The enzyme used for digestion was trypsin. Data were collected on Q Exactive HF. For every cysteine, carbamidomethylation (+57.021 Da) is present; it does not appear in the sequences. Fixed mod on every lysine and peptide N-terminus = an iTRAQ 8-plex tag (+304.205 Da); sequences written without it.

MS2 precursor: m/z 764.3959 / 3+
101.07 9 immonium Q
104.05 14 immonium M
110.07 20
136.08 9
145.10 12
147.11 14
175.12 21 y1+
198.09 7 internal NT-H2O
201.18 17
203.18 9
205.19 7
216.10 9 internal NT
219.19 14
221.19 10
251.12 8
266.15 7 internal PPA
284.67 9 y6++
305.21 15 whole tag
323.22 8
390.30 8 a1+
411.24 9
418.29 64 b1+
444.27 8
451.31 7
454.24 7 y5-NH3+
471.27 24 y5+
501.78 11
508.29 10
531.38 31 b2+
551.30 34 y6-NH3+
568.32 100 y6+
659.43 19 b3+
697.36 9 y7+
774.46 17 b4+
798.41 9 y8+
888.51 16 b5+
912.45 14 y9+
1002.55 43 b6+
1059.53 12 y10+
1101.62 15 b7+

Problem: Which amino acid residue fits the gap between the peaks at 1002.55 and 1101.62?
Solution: The gap equals 99.07 and corresponds to valine (V), which has a residue mass of 99.07.

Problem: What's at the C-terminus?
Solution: That is arginine (R).

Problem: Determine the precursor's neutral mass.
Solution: 2290.166 Da, from (m/z − 1.00728) × 3.

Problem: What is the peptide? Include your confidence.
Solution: LLQDNNVMFNTEPPAGAR (99%)